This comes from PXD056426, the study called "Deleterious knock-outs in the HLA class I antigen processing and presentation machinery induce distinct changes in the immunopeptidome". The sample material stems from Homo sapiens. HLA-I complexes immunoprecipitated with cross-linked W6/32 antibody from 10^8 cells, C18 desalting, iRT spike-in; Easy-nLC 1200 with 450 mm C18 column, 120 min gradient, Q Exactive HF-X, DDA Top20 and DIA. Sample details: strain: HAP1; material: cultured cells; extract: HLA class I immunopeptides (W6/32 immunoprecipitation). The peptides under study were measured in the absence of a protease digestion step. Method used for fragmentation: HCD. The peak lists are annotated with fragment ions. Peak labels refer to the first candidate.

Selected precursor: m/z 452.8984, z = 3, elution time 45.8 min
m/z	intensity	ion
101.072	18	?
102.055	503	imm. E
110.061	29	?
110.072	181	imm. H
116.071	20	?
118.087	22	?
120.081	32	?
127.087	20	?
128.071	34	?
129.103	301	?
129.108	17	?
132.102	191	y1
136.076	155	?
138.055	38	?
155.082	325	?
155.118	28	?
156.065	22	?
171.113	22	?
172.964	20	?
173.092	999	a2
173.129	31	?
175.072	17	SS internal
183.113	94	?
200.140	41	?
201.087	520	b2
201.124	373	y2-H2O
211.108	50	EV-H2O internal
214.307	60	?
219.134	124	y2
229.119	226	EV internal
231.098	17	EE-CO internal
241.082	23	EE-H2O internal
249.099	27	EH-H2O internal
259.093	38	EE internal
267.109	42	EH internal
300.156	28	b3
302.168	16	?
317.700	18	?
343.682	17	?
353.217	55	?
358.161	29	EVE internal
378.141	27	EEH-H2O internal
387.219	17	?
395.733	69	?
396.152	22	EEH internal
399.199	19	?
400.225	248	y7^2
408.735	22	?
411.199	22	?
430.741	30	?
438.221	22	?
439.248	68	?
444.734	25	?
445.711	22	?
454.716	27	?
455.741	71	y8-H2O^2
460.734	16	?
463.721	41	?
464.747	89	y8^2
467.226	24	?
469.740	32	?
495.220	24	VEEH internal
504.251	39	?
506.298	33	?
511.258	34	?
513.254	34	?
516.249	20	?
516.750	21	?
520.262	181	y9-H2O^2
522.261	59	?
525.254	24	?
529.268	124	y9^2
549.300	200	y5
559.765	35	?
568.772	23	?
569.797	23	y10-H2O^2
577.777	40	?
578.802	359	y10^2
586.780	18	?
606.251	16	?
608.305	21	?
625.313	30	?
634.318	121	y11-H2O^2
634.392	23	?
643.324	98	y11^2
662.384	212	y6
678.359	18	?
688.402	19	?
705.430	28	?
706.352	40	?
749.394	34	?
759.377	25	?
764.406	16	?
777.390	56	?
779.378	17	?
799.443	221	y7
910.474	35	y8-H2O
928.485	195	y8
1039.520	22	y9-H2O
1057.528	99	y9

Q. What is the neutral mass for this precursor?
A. Mass (neutral) 1355.673 Da, computed as (m/z − 1.00728) × 3.

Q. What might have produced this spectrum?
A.
* AEVEEHLRSSSL - 0.99

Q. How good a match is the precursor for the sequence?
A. Referenced to the computed m/z of 452.8966, the error is +3.9 ppm.

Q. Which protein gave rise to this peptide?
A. Ketimine reductase mu-crystallin (CRYM, Q14894), residues 11 to 22.

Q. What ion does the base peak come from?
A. It is a2 at m/z 173.092: the first 2 residues (AE), charge 1+, minus CO.